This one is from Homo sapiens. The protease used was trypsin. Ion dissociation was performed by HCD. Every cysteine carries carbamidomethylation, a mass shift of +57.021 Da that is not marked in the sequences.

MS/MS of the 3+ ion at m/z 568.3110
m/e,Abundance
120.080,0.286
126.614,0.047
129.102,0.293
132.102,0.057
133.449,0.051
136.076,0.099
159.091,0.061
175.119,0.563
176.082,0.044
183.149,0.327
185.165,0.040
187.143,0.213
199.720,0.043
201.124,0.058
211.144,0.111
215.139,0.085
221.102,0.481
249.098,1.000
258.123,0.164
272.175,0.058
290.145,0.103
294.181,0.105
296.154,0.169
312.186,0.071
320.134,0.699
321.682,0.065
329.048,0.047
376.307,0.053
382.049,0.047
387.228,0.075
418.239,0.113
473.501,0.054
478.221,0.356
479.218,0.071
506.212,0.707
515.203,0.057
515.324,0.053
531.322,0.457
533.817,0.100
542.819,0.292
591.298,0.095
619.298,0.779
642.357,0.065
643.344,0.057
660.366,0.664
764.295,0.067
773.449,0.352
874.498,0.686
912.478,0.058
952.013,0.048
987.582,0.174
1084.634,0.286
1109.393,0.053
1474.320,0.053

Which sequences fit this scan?
1. [-17.0265]-QHAWLPLTIEIKDR 99%

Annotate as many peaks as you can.
249.098 -> b2; 619.298 -> b5; 506.212 -> b4; 320.134 -> b3; 874.498 -> y7; 660.366 -> y5; 175.119 -> y1; 221.102 -> a2; 531.322 -> y4; 478.221 -> a4; 773.449 -> y6; 183.149 -> internal LP-CO; 542.819 -> y9++; 1084.634 -> y9; 187.143 -> internal LT-CO; 987.582 -> y8; 258.123 -> internal AW; 418.239 -> y3; 211.144 -> internal LP; 290.145 -> y2; 533.817 -> y9-H2O++; 591.298 -> a5; 215.139 -> internal LT; 387.228 -> y6++; 642.357 -> y5-H2O; 321.682 -> y5-H2O++; 159.091 -> immonium W; 912.478 -> b8-H2O; 643.344 -> b11++